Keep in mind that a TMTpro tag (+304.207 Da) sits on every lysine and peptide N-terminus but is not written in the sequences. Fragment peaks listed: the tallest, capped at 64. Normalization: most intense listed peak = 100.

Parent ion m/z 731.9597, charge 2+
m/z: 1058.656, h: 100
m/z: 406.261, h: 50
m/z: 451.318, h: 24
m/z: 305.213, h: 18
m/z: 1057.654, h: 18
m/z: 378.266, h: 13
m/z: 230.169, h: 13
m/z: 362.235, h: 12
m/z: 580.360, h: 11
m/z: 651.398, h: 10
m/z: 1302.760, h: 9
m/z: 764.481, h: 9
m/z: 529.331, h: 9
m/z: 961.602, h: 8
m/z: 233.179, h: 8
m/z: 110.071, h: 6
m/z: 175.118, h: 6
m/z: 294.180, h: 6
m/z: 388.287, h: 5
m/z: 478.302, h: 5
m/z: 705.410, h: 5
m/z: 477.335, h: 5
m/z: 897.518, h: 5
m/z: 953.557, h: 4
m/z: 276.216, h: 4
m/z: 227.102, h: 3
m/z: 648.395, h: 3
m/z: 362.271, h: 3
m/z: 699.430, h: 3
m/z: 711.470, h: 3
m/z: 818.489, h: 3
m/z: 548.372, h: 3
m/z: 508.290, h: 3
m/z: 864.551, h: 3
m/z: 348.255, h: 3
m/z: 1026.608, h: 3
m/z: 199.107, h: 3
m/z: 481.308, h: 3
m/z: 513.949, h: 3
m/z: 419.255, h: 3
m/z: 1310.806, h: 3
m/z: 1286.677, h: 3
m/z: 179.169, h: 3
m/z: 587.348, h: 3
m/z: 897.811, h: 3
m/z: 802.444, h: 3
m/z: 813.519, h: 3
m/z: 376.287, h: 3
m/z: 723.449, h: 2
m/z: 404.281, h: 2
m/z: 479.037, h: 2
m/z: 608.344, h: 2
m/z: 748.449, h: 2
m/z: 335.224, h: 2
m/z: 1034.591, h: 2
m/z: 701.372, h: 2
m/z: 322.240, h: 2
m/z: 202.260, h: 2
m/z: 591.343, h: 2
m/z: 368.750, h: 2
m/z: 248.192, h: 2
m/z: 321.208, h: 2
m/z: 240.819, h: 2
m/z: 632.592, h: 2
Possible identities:
1) TPPVLAEK (strong, 95%)
PTMs: only the fixed ones
Chemical formula: C55[13C]14H117N11[15N]4O18
Precursor mass error: -0.2 ppm
Matched intensity: 38%
Bond coverage: 5 of 7
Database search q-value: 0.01
Organism: Mus musculus
Peaks accounted for: 294.180 [internal-PPV] | 305.213 [cleaved tag] | 378.266 [a1] | 406.261 [b1] | 451.318 [y1] | 478.302 [internal-PPVLA] | 529.331 [y7(2+)] | 580.360 [y2] | 651.398 [y3] | 699.430 [b4] | 723.449 [prec-NH3(2+)] | 764.481 [y4] | 1057.654 [y7]

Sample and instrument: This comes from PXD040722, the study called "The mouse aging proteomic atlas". Sample from Mus musculus. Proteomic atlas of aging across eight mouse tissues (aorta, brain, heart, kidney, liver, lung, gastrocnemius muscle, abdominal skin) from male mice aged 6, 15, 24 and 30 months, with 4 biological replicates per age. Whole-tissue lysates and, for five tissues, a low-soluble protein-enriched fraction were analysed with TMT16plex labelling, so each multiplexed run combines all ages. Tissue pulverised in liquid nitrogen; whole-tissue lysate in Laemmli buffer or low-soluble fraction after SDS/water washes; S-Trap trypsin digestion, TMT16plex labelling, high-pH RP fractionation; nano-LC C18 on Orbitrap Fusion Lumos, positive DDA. Conditions of this sample: strain: C57BL/6J; genotype: wild type; mixed in run: ages 6, 15, 24 and 30 months. The proteins underwent trypsin digestion. MS used: Orbitrap Fusion Lumos.